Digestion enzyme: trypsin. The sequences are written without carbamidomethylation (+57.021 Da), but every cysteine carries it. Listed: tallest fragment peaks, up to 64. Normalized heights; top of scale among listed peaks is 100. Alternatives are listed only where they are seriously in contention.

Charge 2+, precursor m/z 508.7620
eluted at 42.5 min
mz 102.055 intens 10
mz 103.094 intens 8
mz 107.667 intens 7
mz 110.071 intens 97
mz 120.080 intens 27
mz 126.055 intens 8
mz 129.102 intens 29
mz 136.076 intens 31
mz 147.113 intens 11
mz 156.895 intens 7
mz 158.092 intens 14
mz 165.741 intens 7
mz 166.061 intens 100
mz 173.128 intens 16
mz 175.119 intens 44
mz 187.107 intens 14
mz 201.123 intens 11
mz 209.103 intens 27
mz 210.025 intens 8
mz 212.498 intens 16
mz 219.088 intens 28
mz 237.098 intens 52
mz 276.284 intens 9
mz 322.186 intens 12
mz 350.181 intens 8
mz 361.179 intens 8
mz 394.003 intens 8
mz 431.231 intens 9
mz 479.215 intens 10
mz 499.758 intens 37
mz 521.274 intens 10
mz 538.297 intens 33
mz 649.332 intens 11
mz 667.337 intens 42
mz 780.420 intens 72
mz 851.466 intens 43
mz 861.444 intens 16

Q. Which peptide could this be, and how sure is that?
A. (+27.99)-HALEYSLR
Certainty: 90%
Also possible: none

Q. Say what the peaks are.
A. 102.055 (E immonium), 110.071 (H immonium), 136.076 (Y immonium), 158.092 (y1-NH3), 166.061 (b1), 173.128 (int. SL-CO), 175.119 (y1), 201.123 (int. SL), 209.103 (a2), 219.088 (b2-H2O), 237.098 (b2), 322.186 (a3), 350.181 (b3), 499.758 (precursor-H2O++), 521.274 (y4-NH3), 538.297 (y4), 649.332 (y5-H2O), 667.337 (y5), 780.420 (y6), 851.466 (y7)

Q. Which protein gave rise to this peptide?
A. Limbic system-associated membrane protein (Lsamp, Q8BLK3, Mus musculus), residues 90 to 97 (other genes whose proteins hold it: 1).